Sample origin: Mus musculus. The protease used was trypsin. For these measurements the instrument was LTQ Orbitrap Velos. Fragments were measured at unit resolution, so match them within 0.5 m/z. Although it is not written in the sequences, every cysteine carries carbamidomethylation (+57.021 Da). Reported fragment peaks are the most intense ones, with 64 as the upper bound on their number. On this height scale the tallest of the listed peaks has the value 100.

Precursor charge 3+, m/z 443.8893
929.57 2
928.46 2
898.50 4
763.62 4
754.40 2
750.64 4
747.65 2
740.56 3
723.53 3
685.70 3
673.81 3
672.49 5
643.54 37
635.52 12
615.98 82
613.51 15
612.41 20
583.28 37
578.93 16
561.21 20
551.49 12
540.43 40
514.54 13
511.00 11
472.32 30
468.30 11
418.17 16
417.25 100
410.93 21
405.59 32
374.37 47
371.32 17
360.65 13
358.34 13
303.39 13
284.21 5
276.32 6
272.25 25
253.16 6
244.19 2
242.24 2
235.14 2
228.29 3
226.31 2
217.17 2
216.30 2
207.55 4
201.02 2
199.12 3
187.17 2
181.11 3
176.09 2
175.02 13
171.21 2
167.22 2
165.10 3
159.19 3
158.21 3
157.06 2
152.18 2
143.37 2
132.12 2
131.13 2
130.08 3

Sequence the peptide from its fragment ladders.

A precursor at m/z 443.8893 with charge 3+ means a neutral mass of 1328.646 Da.

y series, C-terminal end first, starting from the mass of water plus a proton (19.018):
y1 175.02: +156.00 = R
y2 303.39: +128.37 = K/Q
y4 561.21: +257.82 = perhaps E + E
Last y ion to MH+: 768.44 = a gap of unknown composition

Beginning at a proton (1.007), read the b ions from the N-terminus:
b ion 468.30: +467.29 = a gap of unknown composition
b ion 583.28: +114.98 = D
b ion 898.50: +315.22 = a gap (could be E + W, in either order)
The last b ion falls 413.14 short of MH+ minus water, which corresponds to a gap of unknown composition

Between the cleavages of b 583.28 and y 561.21, by the precursor mass: 186.17 = W
Between the cleavages of b 898.50 and y 561.21, by the precursor mass: 129.05 = E
Between the cleavages of b 898.50 and y 303.39, by the precursor mass: 128.77 = E

That gives <467.29>DWEE(K/Q)R; these steps do not settle the rest.

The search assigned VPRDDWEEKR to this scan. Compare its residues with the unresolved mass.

VPRD accounts for the 467.29 gap (calc. 467.249).
Whole peptide: calculated 1328.647 Da, measured 1328.646.

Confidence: 99%
Ions assigned: [(175.02, "y1+"), (303.39, "y2+"), (152.18, "y2++"), (561.21, "y4+"), (374.37, "y5++"), (615.98, "y9++"), (410.93, "y9+++"), (468.30, "b4+"), (583.28, "b5+"), (898.50, "b7+"), (514.54, "b8++"), (159.19, "immonium W")]